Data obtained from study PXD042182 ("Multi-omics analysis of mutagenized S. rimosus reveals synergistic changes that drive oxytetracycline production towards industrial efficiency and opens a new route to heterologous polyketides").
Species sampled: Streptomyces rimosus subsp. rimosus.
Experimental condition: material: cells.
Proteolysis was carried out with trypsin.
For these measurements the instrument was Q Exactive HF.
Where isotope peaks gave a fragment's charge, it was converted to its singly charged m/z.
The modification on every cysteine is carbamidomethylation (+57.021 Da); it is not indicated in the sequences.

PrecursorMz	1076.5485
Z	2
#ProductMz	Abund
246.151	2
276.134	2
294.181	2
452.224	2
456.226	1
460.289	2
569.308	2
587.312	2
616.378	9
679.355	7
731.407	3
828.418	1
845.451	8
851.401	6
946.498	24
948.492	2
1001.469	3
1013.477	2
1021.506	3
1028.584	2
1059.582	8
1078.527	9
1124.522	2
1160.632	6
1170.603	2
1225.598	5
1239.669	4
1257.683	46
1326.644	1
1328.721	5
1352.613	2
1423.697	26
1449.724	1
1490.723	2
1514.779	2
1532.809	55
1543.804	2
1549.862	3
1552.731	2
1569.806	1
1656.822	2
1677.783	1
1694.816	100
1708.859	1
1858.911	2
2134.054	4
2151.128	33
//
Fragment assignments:
| m/z | ion |
|---|---|
| 948.492 | y19++ |
| 1352.613 | b15+ |
| 1028.584 | y10+ |
| 1124.522 | b13+ |
Best candidate: GAAGAHGMDALTAPMPGTVTVVK [possible, 60%]